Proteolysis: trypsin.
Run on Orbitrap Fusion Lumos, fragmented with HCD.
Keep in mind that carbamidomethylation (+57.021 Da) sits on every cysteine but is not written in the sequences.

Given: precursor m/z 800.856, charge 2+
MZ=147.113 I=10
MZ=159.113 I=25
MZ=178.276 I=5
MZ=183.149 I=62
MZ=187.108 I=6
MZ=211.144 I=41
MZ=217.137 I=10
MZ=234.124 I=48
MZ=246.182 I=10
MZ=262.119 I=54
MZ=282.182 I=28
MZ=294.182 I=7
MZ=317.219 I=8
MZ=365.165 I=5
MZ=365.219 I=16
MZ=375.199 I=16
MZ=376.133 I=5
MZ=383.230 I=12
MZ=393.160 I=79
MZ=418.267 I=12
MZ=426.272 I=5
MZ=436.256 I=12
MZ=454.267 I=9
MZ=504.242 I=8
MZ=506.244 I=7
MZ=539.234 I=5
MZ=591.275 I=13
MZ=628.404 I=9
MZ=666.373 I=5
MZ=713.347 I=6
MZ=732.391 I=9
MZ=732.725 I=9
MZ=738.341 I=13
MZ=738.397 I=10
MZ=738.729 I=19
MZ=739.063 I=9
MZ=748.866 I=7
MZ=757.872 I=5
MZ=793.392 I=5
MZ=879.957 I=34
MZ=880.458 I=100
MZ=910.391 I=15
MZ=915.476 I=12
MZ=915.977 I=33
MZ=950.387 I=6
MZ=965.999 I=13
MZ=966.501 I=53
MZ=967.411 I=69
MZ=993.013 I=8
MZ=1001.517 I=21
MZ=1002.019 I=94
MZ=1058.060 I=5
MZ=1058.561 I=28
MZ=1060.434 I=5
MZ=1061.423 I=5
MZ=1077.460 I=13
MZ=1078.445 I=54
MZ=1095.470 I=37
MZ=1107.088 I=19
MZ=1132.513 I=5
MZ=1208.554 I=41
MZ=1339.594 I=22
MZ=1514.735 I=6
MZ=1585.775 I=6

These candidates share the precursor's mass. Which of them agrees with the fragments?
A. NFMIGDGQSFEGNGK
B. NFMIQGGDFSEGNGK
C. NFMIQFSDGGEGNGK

NFMIQGGDFSEGNGK (B). Matched b and y ions stand at 11 for A, 13 for B and 10 for C.

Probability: 99%
Peaks accounted for: [(147.113, "y1"), (375.199, "y4"), (504.242, "y5"), (591.275, "y6"), (738.341, "y7"), (910.391, "y9"), (967.411, "y10"), (1095.470, "y11"), (1208.554, "y12"), (1339.594, "y13"), (262.119, "b2"), (393.160, "b3"), (506.244, "b4"), (187.108, "y2-NH3"), (950.387, "y10-NH3"), (1077.460, "y11-H2O"), (1078.445, "y11-NH3"), (539.234, "y11-H2O^2"), (376.133, "b3-NH3"), (234.124, "a2"), (365.165, "a3")]